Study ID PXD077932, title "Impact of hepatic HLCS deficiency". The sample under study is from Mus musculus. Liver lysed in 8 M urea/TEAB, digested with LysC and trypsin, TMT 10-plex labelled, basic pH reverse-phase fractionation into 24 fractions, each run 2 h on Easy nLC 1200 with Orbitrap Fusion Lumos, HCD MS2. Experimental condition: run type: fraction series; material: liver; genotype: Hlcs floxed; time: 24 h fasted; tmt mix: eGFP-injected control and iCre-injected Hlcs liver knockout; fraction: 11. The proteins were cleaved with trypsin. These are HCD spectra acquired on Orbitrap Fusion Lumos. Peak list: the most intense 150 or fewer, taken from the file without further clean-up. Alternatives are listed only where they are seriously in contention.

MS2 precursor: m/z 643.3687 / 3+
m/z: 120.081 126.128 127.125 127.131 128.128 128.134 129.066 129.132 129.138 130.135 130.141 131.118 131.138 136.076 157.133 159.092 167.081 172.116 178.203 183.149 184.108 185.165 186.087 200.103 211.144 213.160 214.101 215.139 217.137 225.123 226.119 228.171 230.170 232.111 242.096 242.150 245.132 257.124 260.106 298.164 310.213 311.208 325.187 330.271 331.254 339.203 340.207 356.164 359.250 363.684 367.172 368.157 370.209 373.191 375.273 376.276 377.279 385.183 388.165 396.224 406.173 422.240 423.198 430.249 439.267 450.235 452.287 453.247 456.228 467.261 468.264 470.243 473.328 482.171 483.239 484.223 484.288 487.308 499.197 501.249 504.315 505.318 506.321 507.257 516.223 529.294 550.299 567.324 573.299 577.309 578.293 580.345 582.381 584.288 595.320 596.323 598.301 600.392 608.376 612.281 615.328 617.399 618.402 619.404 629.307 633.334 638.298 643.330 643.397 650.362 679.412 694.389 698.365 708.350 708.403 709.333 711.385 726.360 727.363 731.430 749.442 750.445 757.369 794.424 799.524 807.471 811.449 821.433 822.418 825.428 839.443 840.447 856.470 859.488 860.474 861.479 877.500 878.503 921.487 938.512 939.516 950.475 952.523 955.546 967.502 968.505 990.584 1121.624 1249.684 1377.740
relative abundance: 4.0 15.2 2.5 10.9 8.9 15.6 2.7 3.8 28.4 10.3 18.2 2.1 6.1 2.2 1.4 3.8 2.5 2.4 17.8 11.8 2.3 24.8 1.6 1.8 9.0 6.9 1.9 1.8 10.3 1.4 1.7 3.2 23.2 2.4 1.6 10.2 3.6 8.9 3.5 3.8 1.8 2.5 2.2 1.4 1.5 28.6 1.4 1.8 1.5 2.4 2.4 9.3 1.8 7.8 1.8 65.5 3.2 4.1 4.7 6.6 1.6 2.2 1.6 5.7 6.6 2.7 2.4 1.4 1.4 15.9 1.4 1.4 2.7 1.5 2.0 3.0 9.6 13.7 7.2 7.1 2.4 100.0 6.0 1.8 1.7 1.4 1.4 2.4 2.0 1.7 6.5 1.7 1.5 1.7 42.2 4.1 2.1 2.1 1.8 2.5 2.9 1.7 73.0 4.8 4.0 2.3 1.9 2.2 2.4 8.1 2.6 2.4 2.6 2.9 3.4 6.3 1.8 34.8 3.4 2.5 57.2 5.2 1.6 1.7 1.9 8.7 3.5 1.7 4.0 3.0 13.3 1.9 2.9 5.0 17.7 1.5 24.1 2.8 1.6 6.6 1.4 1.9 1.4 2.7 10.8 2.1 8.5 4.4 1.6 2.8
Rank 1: IVPLQGAQMLQMLEK(tmt) (high)
Elemental formula: C83[13C]4H151N20[15N]O23S2 | Calculated monoisotopic mass: 1927.0838 Da | Share of listed intensity explained: 73% | Bonds covered: 12 of 14 | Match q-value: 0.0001 | Protein match: Glycine N-acyltransferase (Glyat, Q91XE0) | Taxon: Mus musculus | Measured neutral mass: 1927.084 Da
Peaks accounted for:
126.13	tag reporter
127.13	tag reporter
127.13	tag reporter
128.13	tag reporter
128.13	tag reporter
129.07	int. GA
129.13	tag reporter
129.14	tag reporter
130.14	tag reporter
130.14	tag reporter
131.14	tag reporter
183.15	int. PL-CO
185.17	a2
186.09	int. QG
200.10	int. AQ
211.14	int. PL
213.16	b2
217.14	int. ML-CO
230.17	whole tag
232.11	int. QM-CO
242.15	int. LQ
245.13	int. ML
257.12	int. QGA
260.11	int. QM
310.21	b3
339.20	int. PLQ
340.21	int. PLQ iso1
359.25	y1-NH3
370.21	int. LQGA
373.19	int. QML
376.28	y1
377.28	y1 iso1
385.18	int. QGAQ
388.17	int. GAQM
396.22	int. PLQG
430.25	y5-H2O++
467.26	int. PLQGA
468.26	int. PLQGA iso1
487.31	y2-H2O
501.25	int. QMLQ
505.32	y2
506.32	y2 iso1
595.32	int. PLQGAQ
596.32	int. PLQGAQ iso1
600.39	y3-H2O
608.38	b6
618.40	y3
619.40	y3 iso1
679.41	b7
731.43	y4-H2O
749.44	y4
750.45	y4 iso1
807.47	b8
859.49	y5-H2O
860.47	y5-NH3
861.48	y5-NH3 iso1
877.50	y5
878.50	y5 iso1
921.49	b9-NH3
938.51	b9
939.52	b9 iso1
990.58	y6
1121.62	y7
1249.68	y8
1377.74	y10